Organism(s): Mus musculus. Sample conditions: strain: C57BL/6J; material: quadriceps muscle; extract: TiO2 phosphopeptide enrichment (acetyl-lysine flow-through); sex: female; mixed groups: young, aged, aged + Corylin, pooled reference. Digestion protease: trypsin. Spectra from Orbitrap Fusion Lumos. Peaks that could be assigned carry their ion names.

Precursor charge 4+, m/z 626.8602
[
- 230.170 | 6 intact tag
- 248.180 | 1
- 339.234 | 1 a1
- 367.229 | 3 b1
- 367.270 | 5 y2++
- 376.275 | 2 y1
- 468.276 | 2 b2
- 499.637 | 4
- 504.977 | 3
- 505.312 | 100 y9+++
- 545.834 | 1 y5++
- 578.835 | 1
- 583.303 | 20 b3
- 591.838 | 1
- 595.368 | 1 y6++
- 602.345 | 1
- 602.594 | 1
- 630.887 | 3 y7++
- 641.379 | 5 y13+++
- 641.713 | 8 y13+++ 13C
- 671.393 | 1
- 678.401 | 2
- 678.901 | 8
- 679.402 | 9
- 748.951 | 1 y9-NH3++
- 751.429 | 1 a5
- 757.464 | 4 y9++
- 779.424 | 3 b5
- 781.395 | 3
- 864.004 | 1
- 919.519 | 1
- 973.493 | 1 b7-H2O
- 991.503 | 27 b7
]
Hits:
1. (+229.16)-HTDPVPDPRAVNQDK(+229.16)K(+229.16) (almost certain)
Mods: a TMT 6/10/11-plex tag on the N-terminus, a TMT 6/10/11-plex tag on K15 and a TMT 6/10/11-plex tag on K16 | Molecular formula: C101[13C]12H185N28[15N]3O32 | Theoretical neutral mass: 2503.4116 Da | Share of listed intensity explained: 84% | Bonds covered: 10 of 15 | Stretches of unproven order: P4-V5, P6-D7, P8-R9, N12-D14